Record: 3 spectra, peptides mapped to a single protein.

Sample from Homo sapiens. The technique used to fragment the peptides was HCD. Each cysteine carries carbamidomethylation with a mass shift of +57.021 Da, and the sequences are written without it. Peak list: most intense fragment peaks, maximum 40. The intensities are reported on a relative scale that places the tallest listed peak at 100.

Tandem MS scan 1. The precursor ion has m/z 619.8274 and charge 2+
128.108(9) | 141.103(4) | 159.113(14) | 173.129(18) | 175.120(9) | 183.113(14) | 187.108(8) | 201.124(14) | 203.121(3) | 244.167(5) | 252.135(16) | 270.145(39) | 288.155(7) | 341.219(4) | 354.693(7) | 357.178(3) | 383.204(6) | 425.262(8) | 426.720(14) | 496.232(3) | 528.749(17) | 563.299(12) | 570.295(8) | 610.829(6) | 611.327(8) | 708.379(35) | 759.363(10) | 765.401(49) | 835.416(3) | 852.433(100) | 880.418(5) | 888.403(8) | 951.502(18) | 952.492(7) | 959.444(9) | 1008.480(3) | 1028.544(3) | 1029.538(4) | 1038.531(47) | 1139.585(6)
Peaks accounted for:
852.433  y8
765.401  y7
1038.531  y10
270.145  b3-H2O
708.379  y6
173.129  a2
951.502  y9
159.113  int(SV-CO)
201.124  b2
426.720  y8(2+)
183.113  b2-H2O
175.120  y1
425.262  y3
570.295  y11(2+)
611.327  y5
187.108  int(SV)
288.155  b3
354.693  y6(2+)
383.204  y7(2+)
1139.585  y11
610.829  p-H2O(2+)
Proposed peptide: VTSVSGPGEHLR
How sure: very high

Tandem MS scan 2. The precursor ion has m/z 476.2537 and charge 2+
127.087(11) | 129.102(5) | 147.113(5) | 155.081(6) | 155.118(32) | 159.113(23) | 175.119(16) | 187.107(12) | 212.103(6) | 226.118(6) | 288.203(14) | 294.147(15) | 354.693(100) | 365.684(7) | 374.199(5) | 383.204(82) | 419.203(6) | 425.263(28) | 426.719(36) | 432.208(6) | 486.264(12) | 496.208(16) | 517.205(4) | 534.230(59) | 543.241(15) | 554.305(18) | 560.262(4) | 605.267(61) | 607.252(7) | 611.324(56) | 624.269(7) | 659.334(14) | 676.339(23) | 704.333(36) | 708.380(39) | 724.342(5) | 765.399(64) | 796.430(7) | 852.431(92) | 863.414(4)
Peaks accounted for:
354.693  y6(2+)
852.431  y8
383.204  y7(2+)
765.399  y7
611.324  y5
708.380  y6
426.719  y8(2+)
425.263  y3
159.113  a2
554.305  y4
175.119  y1
288.203  y2
187.107  b2
127.087  int(GP-CO)
226.118  b3-H2O
155.081  int(GP)
212.103  int(GPG)
374.199  y7-H2O(2+)
Proposed peptide: VSGPGEHLR
How sure: very high

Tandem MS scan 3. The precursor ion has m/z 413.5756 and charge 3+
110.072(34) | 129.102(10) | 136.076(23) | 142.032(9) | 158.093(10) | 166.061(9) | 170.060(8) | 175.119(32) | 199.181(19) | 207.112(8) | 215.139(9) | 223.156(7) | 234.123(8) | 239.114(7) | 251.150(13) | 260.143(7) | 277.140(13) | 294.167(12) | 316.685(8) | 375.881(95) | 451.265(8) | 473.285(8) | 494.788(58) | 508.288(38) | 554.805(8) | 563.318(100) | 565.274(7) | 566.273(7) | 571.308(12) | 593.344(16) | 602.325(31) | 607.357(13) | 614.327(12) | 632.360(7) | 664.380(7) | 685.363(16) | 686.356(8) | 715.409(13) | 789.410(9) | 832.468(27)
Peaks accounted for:
563.318  y9(2+)
375.881  y9(3+)
494.788  y8(2+)
508.288  y4
110.072  H immonium
175.119  y1
832.468  y7
136.076  Y immonium
251.150  b2
607.357  y5
294.167  int(HR)
158.093  y1-NH3
316.685  b5(2+)
554.805  y9-NH3(2+)
451.265  y3
632.360  b5
223.156  a2
Proposed peptide: LHRPQVGYIR
How sure: very high

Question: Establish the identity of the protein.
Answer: Thrombospondin-3 (THBS3, P49746).

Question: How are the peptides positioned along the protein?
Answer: VTSVSGPGEHLR (835-846), VSGPGEHLR (838-846), LHRPQVGYIR (882-891).

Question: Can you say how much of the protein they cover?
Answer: Coverage by residue: 22 of 956 (2%).